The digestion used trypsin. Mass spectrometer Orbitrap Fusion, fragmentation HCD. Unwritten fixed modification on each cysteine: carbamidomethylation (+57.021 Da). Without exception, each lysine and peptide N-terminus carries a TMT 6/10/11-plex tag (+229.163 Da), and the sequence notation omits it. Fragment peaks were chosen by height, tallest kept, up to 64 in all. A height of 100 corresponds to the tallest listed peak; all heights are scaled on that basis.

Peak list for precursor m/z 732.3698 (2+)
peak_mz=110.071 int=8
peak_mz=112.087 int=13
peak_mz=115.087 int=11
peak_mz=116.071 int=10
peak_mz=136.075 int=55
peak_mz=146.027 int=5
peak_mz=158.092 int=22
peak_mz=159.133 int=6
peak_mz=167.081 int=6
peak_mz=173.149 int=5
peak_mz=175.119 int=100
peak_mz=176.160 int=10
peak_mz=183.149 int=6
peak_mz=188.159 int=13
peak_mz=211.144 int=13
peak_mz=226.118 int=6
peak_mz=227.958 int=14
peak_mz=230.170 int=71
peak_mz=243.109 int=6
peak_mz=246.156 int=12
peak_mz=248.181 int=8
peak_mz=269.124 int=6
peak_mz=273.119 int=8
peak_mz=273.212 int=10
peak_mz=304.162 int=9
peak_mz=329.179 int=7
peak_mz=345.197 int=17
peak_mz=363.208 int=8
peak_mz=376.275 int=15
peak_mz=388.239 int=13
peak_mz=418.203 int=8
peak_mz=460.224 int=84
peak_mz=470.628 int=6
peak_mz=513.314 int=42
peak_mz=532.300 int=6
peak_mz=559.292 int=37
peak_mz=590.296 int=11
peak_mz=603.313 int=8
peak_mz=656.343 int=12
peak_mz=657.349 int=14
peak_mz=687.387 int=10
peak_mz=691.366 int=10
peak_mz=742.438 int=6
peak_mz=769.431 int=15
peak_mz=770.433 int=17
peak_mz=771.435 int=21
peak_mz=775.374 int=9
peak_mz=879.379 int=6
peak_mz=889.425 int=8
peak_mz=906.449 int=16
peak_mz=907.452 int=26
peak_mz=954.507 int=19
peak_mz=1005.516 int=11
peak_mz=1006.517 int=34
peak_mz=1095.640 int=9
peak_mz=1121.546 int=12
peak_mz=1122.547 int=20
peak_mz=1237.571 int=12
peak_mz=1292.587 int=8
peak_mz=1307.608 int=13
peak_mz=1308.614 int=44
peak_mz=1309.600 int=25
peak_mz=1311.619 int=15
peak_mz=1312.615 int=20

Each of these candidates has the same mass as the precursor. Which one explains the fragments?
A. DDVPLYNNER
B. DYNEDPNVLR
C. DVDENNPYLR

A, i.e. DDVPLYNNER. The number of matched b and y ions is 8 for A, 2 for B and 3 for C.

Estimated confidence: almost certain
Peak annotations:
- immonium R-17, 112.087
- immonium Y, 136.075
- y1-17, 158.092
- y1, 175.119
- cleaved tag, 230.170
- y2, 304.162
- b1, 345.197
- y3, 418.203
- b2, 460.224
- b3, 559.292
- b4, 656.343
- b5, 769.431